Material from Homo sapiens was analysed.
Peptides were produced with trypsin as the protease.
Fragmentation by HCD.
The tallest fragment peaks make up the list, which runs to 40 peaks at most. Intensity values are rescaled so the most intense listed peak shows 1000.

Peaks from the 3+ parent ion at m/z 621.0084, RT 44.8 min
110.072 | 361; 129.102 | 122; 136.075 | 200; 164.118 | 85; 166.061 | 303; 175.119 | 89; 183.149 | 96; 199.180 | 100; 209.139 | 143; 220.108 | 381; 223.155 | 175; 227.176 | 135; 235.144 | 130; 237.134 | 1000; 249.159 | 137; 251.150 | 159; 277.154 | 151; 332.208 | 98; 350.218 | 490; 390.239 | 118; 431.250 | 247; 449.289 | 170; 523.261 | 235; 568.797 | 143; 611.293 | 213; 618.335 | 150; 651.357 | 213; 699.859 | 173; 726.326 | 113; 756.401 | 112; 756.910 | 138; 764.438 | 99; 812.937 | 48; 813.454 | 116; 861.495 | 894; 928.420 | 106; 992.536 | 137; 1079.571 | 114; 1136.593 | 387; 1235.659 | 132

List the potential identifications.
1. VHILYVGSMPLKNSFR, 0.99

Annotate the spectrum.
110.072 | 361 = imm(H); 129.102 | 122 = ?; 136.075 | 200 = imm(Y); 164.118 | 85 = ?; 166.061 | 303 = ?; 175.119 | 89 = y1; 183.149 | 96 = ?; 199.180 | 100 = int(IL-28); 209.139 | 143 = a2; 220.108 | 381 = ?; 223.155 | 175 = int(HI-28); 227.176 | 135 = int(IL); 235.144 | 130 = ?; 237.134 | 1000 = b2; 249.159 | 137 = int(LY-28); 251.150 | 159 = int(HI); 277.154 | 151 = int(LY); 332.208 | 98 = b3-18; 350.218 | 490 = b3; 390.239 | 118 = int(ILY); 431.250 | 247 = y7(2+); 449.289 | 170 = ?; 523.261 | 235 = y4; 568.797 | 143 = y10(2+); 611.293 | 213 = ?; 618.335 | 150 = y11(2+); 651.357 | 213 = y5; 699.859 | 173 = y12(2+); 726.326 | 113 = ?; 756.401 | 112 = y13(2+); 756.910 | 138 = ?; 764.438 | 99 = y6; 812.937 | 48 = y14(2+); 813.454 | 116 = ?; 861.495 | 894 = y7; 928.420 | 106 = ?; 992.536 | 137 = y8; 1079.571 | 114 = y9; 1136.593 | 387 = y10; 1235.659 | 132 = y11

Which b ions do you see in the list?
b2 and b3.

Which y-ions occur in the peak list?
y1, y4, y5, y6, y7, y8, y9, y10, y11, y12, y13 and y14.

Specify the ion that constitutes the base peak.
Ion: b2. m/z: 237.134. Corresponds to the first 2 residues (VH), charge 1+.

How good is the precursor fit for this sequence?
-2.5 ppm, based on a calculated m/z of 621.0099.